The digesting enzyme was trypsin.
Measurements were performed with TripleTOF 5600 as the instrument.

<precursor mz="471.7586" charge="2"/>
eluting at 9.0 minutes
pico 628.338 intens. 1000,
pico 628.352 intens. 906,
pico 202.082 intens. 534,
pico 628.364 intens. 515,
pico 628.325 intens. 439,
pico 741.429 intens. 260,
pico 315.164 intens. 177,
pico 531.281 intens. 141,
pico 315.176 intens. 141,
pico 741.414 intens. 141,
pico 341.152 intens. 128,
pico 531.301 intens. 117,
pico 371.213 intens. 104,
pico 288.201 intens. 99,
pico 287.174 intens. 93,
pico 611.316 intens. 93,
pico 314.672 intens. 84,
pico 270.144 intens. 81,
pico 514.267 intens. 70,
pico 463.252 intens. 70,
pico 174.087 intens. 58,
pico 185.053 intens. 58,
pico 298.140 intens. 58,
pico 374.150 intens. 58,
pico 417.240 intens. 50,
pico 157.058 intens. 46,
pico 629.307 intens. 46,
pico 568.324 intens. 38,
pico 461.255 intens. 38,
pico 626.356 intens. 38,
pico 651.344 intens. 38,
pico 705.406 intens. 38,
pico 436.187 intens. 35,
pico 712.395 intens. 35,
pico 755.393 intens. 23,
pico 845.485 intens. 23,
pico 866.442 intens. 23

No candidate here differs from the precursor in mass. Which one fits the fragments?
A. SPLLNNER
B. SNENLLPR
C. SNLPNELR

C (SNLPNELR). Compare the matched b and y ions: 0 for A, 3 for B and 9 for C.

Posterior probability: 0.90
Peak labels: 288.201 [y2], 417.240 [y3], 531.281 [y4], 628.338 [y5], 314.672 [y5++], 741.429 [y6], 371.213 [y6++], 202.082 [b2], 315.164 [b3], 611.316 [y5-NH3], 185.053 [b2-NH3], 298.140 [b3-NH3], 174.087 [a2]